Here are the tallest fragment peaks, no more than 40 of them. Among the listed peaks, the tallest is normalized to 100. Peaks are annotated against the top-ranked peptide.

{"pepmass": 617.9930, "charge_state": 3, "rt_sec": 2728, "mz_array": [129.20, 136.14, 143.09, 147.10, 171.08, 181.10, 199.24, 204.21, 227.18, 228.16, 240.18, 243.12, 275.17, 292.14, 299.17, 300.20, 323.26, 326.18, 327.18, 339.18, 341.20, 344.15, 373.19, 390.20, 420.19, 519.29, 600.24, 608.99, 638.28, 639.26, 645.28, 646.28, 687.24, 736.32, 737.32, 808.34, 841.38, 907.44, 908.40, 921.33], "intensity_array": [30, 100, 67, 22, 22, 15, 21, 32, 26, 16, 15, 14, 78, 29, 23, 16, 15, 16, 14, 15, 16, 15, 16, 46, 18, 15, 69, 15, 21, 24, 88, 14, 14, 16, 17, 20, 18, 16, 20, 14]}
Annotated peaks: 147.10 is y1, 275.17 is y3, 390.20 is y4, 645.28 is y7, 323.26 is y7^2+, 808.34 is y8, 841.38 is y15^2+, 171.08 is b2, 373.19 is y4-17, 143.09 is a2, 136.14 is imm Y, 646.28 is y7 M+1
Proposed sequence: AVYQQVINKYPGTDGAK 0.90
Precursor mass error: +2.4 ppm | Explained intensity: 47% | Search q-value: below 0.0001 | Stretches of unproven order: A1-V2, Y3-K9, P11-T13, G15-A16

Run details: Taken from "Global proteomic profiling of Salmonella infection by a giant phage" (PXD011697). Origin (species): Salmonella phage SPN3US. Sample conditions: material: cells; medium: M9CA medium with glucose. Peptides were generated by digestion with trypsin. Instrument for these spectra: Orbitrap Fusion Lumos. MS2 resolution: low (0.5 m/z tolerance).